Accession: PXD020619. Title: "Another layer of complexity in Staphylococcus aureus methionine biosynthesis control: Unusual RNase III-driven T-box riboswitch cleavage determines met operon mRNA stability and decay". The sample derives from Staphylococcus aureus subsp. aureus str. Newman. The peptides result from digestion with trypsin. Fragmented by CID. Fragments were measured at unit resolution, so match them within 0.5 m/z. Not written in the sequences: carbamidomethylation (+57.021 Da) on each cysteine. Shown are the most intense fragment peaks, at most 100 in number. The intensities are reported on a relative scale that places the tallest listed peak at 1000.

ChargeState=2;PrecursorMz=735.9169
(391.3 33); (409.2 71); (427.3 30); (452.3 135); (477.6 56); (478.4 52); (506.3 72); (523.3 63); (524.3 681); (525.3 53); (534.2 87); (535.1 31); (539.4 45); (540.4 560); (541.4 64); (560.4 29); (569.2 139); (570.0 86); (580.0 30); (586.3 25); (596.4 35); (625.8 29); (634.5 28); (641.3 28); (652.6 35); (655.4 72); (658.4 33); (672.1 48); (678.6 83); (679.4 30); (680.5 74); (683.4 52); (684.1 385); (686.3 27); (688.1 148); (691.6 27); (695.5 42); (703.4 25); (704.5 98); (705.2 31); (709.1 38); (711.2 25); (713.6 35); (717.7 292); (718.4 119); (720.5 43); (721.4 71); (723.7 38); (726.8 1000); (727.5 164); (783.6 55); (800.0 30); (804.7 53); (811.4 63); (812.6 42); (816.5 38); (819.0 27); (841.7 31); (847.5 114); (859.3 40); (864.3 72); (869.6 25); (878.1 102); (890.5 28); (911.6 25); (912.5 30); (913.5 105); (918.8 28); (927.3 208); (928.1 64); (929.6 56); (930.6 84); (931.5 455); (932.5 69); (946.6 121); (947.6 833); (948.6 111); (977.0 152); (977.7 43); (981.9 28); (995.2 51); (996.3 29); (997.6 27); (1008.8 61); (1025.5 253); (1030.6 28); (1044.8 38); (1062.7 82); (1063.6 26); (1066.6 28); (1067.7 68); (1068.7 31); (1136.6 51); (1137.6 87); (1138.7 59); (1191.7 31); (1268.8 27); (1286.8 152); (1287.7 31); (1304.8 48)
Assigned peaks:
427.3: y3 +LER(+10)
540.4: y4 +I
655.4: y5 +D
890.5: y7 +VK(+8)
947.6: y8 +G
1062.7: y9 +D
1191.7: y10 +E
1304.8: y11 +I
524.3: b4
680.5: b6 +GV
816.5: b7 +K(+8)
931.5: b8 +D
1286.8: b11 +ILE
929.6: y8-H2O
930.6: y8-NH3
391.3: b3-H2O
506.3: b4-H2O
913.5: b8-H2O
1268.8: b11-H2O
726.8: precursor-H2O^2
525.3: b4 iso1
541.4: y4 iso1
932.5: b8 iso1
948.6: y8 iso1
1063.6: y9 iso1
Call: R(+10)IEDGVK(+8)DILER(+10)
Estimated confidence: high
Elemental formula: C43[13C]18H107N9[15N]10O21
Calculated monoisotopic mass: 1469.8196 Da
Error: -0.3 ppm
Backbone bonds with an ion: 10 of 11
Protein match: Formate dehydrogenase (NWMN_0121, A0A0H3KDH5)
Position in protein: 303-314
Protein's organism: Staphylococcus aureus
Measured neutral mass: 1469.819 Da